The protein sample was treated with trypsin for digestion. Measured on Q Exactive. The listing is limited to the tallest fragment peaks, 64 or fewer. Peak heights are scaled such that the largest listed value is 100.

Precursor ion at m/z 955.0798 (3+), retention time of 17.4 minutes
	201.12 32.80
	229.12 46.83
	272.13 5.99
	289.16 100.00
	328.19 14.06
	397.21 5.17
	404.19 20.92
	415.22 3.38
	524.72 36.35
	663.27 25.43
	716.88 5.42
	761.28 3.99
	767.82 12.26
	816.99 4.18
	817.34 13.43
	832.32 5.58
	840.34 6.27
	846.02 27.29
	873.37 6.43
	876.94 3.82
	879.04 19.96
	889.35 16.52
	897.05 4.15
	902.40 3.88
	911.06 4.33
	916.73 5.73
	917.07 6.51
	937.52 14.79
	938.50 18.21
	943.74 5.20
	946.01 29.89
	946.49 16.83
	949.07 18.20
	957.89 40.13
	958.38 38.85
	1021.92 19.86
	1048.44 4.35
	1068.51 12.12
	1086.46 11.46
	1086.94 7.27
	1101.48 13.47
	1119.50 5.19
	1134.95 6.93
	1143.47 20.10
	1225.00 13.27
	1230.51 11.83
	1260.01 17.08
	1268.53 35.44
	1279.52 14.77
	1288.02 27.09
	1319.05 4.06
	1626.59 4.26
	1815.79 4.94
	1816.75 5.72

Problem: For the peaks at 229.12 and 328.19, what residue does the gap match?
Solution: Difference 99.07, in line with valine (V) (residue mass 99.07).

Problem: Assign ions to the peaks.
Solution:
201.12  a2
229.12  b2
272.13  y2-NH3
289.16  y2
328.19  b3
397.21  b4-H2O
404.19  y3
415.22  b4
524.72  y9(2+)
663.27  y6
767.82  y14(2+)
832.32  y15(2+)
846.02  y22(3+)
879.04  y23(3+)
889.35  y16(2+)
949.07  precursor-H2O(3+)
957.89  y17(2+)
1021.92  y18(2+)
1048.44  y9
1068.51  b9-H2O
1086.46  y19(2+)
1134.95  y20-NH3(2+)
1143.47  y20(2+)
1225.00  y21(2+)
1230.51  b22(2+)
1260.01  y22-NH3(2+)
1268.53  y22(2+)
1279.52  b23-NH3(2+)
1288.02  b23(2+)
1815.79  b16

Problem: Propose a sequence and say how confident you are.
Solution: {"DLVSYNEKHNEANGEDNRDGSDDNR": "99%"}